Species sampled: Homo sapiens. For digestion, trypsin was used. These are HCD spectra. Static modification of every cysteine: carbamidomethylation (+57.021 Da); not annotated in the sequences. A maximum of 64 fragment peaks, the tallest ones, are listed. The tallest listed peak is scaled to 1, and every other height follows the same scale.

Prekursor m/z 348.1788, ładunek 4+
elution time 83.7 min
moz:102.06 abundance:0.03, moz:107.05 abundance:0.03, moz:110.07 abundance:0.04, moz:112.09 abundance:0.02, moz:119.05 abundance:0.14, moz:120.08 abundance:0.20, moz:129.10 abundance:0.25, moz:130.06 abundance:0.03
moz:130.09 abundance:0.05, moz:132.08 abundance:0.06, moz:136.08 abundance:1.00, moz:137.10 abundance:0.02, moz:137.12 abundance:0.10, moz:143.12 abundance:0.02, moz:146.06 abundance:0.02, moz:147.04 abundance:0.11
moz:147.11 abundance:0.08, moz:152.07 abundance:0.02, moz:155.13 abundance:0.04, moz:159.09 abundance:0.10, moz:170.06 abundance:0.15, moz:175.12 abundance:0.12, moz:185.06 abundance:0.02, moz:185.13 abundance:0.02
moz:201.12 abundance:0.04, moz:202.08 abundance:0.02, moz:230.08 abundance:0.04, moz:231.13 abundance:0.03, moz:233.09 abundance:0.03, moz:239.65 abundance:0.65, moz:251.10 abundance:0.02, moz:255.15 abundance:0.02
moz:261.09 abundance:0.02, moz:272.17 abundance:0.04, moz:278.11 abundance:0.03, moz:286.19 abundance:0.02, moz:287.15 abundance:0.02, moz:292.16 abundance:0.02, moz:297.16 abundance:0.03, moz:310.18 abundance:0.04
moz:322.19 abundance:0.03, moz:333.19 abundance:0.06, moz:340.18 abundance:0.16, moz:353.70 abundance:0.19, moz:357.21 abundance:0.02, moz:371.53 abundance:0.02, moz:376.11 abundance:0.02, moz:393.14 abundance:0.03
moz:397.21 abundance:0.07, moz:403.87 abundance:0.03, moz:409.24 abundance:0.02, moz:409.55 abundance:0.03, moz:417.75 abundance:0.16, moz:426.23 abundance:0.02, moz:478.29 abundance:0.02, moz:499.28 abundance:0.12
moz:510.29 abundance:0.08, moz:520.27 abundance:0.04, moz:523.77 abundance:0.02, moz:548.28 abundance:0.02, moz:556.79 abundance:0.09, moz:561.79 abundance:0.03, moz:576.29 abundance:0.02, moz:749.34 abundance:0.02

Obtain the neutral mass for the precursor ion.
1388.686 Da, from (m/z − 1.00728) × 4.

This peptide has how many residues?
Peptide length = 10 residues.

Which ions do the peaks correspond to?
mz,ion
175.12,y1 +R
478.29,y3 +FR
239.65,y3(2+)
297.16,y4(2+) +D
353.70,y5(2+) +L
417.75,y6(2+) +K
499.28,y7(2+) +Y
333.19,y7(3+)
556.79,y8(2+) +D
371.53,y8(3+)
409.55,y9(3+) +N
278.11,b2 +YN
393.14,b3 +D
231.13,y3-NH3(2+)
576.29,y4-NH3
409.24,y6-NH3(2+)
548.28,y8-NH3(2+)
261.09,b2-NH3
376.11,b3-NH3
202.08,int(ND-CO)
230.08,int(ND)
292.16,int(YK)
357.21,int(KLD)
520.27,int(DYKL)
112.09,imm(R-NH3)
120.08,imm(F)
136.08,imm(Y)

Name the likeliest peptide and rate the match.
1. YNDYKLDFRR	99%

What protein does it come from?
Serrate RNA effector molecule homolog (SRRT, Q9BXP5), residues 172 to 181.

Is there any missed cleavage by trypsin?
Count: 2. Location: after K5 and R9.